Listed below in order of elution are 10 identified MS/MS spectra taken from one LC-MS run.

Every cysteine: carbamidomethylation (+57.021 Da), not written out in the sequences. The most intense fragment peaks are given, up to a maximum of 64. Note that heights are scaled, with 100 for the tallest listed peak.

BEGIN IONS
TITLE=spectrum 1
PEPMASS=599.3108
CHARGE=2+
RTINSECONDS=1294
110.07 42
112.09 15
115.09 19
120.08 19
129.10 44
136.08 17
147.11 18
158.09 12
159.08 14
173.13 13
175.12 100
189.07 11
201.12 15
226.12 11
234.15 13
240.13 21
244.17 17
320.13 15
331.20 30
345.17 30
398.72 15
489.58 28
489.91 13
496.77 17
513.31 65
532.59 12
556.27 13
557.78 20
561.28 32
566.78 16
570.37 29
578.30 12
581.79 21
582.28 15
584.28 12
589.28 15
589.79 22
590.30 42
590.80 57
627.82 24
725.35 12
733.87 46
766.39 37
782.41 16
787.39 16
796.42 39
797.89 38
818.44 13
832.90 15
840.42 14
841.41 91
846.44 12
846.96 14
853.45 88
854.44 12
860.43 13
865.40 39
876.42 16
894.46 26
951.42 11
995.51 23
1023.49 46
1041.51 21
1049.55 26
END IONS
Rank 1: MGRGPGPLQER
Confidence: secure
Runners-up: nothing close
Modifications: none
Chemical formula: C49H84N18O15S
Fragment ions: y1 175.12, y7 796.42, y7(2+) 398.72, y8 853.45, b2 189.07, b3 345.17, b6 556.27, b8 766.39, b9 894.46, b10 1023.49, y1-NH3 158.09, y9-NH3(2+) 496.77, y10-NH3 1049.55, a10 995.51, precursor-H2O(2+) 590.30, precursor-NH3(2+) 590.80, R-NH3 immonium 112.09

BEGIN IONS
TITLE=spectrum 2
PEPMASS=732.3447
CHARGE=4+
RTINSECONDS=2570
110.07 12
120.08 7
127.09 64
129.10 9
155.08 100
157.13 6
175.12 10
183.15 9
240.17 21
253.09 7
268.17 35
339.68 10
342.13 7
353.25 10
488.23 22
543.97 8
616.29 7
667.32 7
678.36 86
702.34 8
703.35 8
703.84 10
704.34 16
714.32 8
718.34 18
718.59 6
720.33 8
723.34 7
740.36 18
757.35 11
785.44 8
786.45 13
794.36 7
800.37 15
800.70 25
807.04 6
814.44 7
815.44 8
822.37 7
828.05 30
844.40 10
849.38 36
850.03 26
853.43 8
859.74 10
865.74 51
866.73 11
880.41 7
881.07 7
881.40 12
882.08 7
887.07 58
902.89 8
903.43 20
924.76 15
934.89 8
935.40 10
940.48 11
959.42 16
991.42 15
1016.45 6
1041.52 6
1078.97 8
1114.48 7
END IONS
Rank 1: GPILM(+15.99)ELQTYRYHGHSM(+15.99)SDPGVSYR
Confidence: probable
Runners-up: nothing close
Modifications: oxidation on M5 and oxidation on M17
Chemical formula: C127H192N36O40S2
Fragment ions: y1 175.12, y6 678.36, y6(2+) 339.68, y8 880.41, y10 1114.48, y18(2+) 1078.97, y19(3+) 757.35, y20(3+) 800.37, y21(3+) 849.38, y22(3+) 887.07, y23(3+) 924.76, b2 155.08, b3 268.17, y13-H2O(2+) 714.32, a2 127.09, a3 240.17, H immonium 110.07, y20(3+) 13C 800.70

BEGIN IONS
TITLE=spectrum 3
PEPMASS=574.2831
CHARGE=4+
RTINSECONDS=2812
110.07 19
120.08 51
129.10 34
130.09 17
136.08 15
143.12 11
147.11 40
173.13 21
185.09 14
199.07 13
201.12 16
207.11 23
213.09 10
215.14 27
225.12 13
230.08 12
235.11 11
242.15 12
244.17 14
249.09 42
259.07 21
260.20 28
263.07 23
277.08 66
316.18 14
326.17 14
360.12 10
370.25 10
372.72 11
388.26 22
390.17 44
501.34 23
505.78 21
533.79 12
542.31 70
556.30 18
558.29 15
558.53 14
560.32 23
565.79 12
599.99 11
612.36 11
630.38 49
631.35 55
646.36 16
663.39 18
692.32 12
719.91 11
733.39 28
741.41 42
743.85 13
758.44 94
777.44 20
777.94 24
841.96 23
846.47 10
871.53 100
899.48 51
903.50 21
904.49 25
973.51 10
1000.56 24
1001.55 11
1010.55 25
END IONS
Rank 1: M(+15.99)DSFDEDLARPSGLLAQERK
Confidence: probable
Runners-up: nothing close
Modifications: oxidation on M1
Chemical formula: C96H156N28O35S
Fragment ions: y1 147.11, y4 560.32, y5 631.35, y5(2+) 316.18, y6(2+) 372.72, y12(2+) 663.39, y14(2+) 777.44, y15(2+) 841.96, y16(2+) 899.48, y16(3+) 599.99, b2 263.07, y1-H2O 129.10, y1-NH3 130.09, y4-H2O 542.31, b2-CH4SO 199.07, F immonium 120.08, y14(2+) 13C 777.94

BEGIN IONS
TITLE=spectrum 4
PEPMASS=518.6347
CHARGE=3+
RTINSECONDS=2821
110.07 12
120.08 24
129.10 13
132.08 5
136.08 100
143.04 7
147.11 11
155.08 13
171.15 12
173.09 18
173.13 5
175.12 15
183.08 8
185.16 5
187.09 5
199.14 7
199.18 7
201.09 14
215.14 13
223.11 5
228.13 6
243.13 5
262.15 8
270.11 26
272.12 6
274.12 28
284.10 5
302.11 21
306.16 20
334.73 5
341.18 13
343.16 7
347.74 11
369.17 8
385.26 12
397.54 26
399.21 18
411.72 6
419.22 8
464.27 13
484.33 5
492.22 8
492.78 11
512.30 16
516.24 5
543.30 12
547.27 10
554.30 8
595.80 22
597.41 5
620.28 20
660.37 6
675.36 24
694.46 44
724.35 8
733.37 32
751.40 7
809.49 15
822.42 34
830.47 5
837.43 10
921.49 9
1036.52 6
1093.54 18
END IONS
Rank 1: ELLLTGPGLEERVK
Confidence: probable
Runners-up: nothing close
Modifications: none
Chemical formula: C69H120N18O22
Fragment ions: y1 147.11, y5 660.37, y7 830.47, y8(2+) 464.27, y9(2+) 492.78, y10(2+) 543.30, b2 243.13, y1-H2O 129.10, y3-NH3 385.26, a2 215.14

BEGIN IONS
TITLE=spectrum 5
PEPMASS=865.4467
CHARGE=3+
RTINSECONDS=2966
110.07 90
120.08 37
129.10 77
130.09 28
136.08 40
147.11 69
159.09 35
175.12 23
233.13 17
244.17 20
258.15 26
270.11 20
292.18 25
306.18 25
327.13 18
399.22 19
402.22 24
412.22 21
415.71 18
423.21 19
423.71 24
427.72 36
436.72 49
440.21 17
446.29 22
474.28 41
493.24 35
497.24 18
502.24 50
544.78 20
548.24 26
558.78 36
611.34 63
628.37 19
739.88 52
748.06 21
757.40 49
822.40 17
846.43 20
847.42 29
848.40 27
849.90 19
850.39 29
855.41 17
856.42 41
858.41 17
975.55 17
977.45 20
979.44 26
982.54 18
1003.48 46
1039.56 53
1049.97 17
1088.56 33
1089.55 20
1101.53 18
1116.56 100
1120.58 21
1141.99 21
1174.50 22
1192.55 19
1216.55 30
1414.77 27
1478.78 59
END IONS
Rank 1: YGGRHTVTMIPGDGIGPELM(+15.99)LHVK
Confidence: probable
Runners-up: nothing close
Modifications: oxidation on M20
Chemical formula: C114H184N32O33S2
Fragment ions: y1 147.11, y8 982.54, y9 1039.56, y14(2+) 739.88, b8(2+) 436.72, b9 1003.48, b9(2+) 502.24, b10 1116.56, b10(2+) 558.78, y1-H2O 129.10, y1-NH3 130.09, y14-CH4SO 1414.77, b8-H2O(2+) 427.72, b9-H2O(2+) 493.24, a10 1088.56, int(PGD) 270.11, int(PGDG) 327.13, int(PGDGI) 440.21, H immonium 110.07, Y immonium 136.08

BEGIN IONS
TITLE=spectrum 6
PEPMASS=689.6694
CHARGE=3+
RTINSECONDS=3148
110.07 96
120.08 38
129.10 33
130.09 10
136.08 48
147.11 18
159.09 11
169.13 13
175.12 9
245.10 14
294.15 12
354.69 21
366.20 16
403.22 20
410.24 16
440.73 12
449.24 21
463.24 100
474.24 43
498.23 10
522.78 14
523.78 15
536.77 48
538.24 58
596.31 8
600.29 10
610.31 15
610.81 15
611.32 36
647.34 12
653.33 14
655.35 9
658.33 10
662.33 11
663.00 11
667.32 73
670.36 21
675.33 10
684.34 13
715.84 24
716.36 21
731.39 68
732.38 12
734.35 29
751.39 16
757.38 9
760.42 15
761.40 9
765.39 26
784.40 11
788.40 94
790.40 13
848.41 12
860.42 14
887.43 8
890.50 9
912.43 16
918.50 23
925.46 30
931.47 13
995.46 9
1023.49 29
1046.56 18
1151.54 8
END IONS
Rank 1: QDRFAGLHFFNPVPM(+15.99)M(+15.99)K
Confidence: secure
Runners-up: nothing close
Modifications: oxidation on M15 and oxidation on M16
Chemical formula: C94H139N25O24S2
Fragment ions: y1 147.11, y2 294.15, y4 538.24, y6 734.35, y7 848.41, y8 995.46, y8(2+) 498.23, b6 675.33, b7 788.40, b8 925.46, b8(2+) 463.24, b9(2+) 536.77, b10(2+) 610.31, b11(2+) 667.32, b12(2+) 715.84, b13(2+) 765.39, b15(2+) 887.43, y1-H2O 129.10, y1-NH3 130.09, y4-CH4SO 474.24, y6-CH4SO 670.36, y7-CH4SO 784.40, y8-CH4SO 931.47, b5-H2O 600.29, int(PM(+15.99)) 245.10, H immonium 110.07, F immonium 120.08, b10(2+) 13C 610.81
Likely co-fragmented peptide: ERPDLPPIQYEPVLCSR, 3+, precursor 690.35. Ions: y1 175.12, b5 611.32, y6 731.39, y7 860.42, b8 918.50, y8 1023.49, b9 1046.56, y9 1151.54

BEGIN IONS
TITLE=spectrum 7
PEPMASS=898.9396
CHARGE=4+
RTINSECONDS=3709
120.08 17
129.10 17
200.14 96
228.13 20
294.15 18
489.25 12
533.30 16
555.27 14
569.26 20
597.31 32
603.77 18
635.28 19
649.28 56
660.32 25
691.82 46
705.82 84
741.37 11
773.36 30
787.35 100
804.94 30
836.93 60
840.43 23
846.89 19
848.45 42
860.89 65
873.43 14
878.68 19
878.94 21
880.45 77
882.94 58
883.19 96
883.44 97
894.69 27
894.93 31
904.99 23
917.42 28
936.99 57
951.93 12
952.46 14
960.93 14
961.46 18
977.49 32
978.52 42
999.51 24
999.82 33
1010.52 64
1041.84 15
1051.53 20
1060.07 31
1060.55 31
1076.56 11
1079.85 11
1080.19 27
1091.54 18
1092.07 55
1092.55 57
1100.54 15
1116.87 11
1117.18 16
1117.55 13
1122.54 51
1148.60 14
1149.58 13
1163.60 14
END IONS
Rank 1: NIQDNRVHCCLYFISPFGHGLRPVDVGFM(+15.99)K
Confidence: secure
Runners-up: nothing close
Modifications: oxidation on M29
Chemical formula: C160H242N46O43S3
Fragment ions: y2 294.15, y5 597.31, y15(2+) 836.93, y16(2+) 880.45, y17(2+) 936.99, y18(2+) 1010.52, y20(2+) 1148.60, y27(3+) 1079.85, y28(3+) 1122.54, b2 228.13, b6 741.37, b7 840.43, b8 977.49, b8(2+) 489.25, b9(2+) 569.26, b10(2+) 649.28, b11(2+) 705.82, b12(2+) 787.35, b13(2+) 860.89, b14(2+) 917.42, b15(2+) 960.93, b27(3+) 1051.53, b28(3+) 1100.54, y1-H2O 129.10, y5-CH4SO 533.30, y15-CH4SO(2+) 804.94, y16-CH4SO(2+) 848.45, y17-CH4SO(2+) 904.99, b15-H2O(2+) 951.93, a2 200.14, precursor-CH4SO(4+) 882.94, precursor-NH3(4+) 894.69, F immonium 120.08, precursor-CH4SO(4+) 13C 883.19, precursor-CH4SO(4+) 13C2 883.44, precursor-NH3(4+) 13C 894.93, y27(3+) 13C 1080.19

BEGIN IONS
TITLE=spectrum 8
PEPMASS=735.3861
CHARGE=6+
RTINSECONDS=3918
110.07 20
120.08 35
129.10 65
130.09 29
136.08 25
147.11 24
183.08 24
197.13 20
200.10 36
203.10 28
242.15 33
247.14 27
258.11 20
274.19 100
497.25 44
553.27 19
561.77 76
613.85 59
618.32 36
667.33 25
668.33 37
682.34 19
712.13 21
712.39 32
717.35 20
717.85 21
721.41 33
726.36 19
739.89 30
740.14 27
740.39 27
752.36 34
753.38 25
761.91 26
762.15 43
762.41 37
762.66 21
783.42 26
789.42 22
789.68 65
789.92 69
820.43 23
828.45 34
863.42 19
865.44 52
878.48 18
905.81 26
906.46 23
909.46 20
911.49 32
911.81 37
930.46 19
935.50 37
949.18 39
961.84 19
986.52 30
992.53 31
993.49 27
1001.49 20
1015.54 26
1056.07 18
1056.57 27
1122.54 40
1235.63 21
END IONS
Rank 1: KLHDEEIQELQAQIQEQHVQIDVDVSKPDLTAALRDVR
Confidence: probable
Runners-up: nothing close
Modifications: none
Chemical formula: C189H312N56O65
Fragment ions: y2 274.19, y11(2+) 613.85, y13(2+) 721.41, y15(2+) 828.45, y17(2+) 935.50, y19(2+) 1056.07, y24(3+) 911.49, y25(3+) 949.18, y27(3+) 1015.54, b6 752.36, b7 865.44, b8 993.49, b8(2+) 497.25, b9 1122.54, b9(2+) 561.77, b10 1235.63, b10(2+) 618.32, b11(2+) 682.34, b12(2+) 717.85, b9-NH3(2+) 553.27, H immonium 110.07, y19(2+) 13C 1056.57

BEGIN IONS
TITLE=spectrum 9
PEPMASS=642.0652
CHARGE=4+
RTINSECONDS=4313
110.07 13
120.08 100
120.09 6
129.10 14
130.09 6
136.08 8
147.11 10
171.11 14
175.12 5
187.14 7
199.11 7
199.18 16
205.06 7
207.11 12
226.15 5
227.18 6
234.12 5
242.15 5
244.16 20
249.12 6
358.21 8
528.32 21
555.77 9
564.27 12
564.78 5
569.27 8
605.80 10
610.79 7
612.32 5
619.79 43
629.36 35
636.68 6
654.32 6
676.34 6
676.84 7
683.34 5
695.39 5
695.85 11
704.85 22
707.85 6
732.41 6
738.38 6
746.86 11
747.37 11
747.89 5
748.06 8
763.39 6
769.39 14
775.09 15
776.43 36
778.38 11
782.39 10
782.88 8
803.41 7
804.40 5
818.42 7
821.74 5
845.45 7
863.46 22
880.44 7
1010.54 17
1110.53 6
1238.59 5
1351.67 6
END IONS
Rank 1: TPGTWSHITEQIGM(+15.99)FSFTGLNPK
Confidence: secure
Runners-up: nothing close
Modifications: oxidation on M14
Chemical formula: C116H173N29O35S
Fragment ions: y1 147.11, y2 244.16, y3 358.21, y5 528.32, y6 629.36, y7 776.43, y8 863.46, y9 1010.54, b2 199.11, b8 880.44, b10 1110.53, b10(2+) 555.77, b11 1238.59, b11(2+) 619.79, b12 1351.67, b12(2+) 676.34, b13(2+) 704.85, y1-H2O 129.10, y1-NH3 130.09, y2-H2O 226.15, y8-H2O 845.45, b11-H2O(2+) 610.79, b13-H2O(2+) 695.85, a2 171.11, int(GM(+15.99)) 205.06, int(QI) 242.15, int(FT) 249.12, H immonium 110.07, F immonium 120.08, b12(2+) 13C 676.84

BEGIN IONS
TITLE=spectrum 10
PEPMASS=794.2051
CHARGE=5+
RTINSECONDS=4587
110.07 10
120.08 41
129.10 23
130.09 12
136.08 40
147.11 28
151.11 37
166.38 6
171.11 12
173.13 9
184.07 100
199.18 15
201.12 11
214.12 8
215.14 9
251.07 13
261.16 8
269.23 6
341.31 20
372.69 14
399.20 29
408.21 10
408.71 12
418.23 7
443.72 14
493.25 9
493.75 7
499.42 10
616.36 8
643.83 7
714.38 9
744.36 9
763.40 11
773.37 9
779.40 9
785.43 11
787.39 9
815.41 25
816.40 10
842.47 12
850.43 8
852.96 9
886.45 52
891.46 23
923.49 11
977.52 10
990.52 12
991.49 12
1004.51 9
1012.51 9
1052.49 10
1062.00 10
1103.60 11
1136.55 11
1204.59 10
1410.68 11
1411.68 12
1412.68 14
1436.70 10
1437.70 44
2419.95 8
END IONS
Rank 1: RGTGGVDTAAVGGVFDVSNADRLGFSEVELVQM(+15.99)VVDGVK
Confidence: probable
Runners-up: nothing close
Modifications: oxidation on M33
Chemical formula: C170H276N48O59S
Fragment ions: y1 147.11, y4 418.23, y6 616.36, y7 763.40, y8 891.46, y9 990.52, y10 1103.60, y22(2+) 1204.59, b8 744.36, b8(2+) 372.69, b9 815.41, b9(2+) 408.21, b10 886.45, b10(2+) 443.72, b11(2+) 493.25, y1-H2O 129.10, y1-NH3 130.09, b9-H2O(2+) 399.20, int(GGV) 214.12, F immonium 120.08

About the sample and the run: The study covers Homo sapiens and Mus musculus. Experimental condition: strain: C57BL/6; material: cerebellum; genotype: Sacs knockout; extract: whole tissue lysate (8 M urea); method: Orbitrap Exploris 480. The proteins underwent trypsin digestion. How were the ions fragmented? By HCD.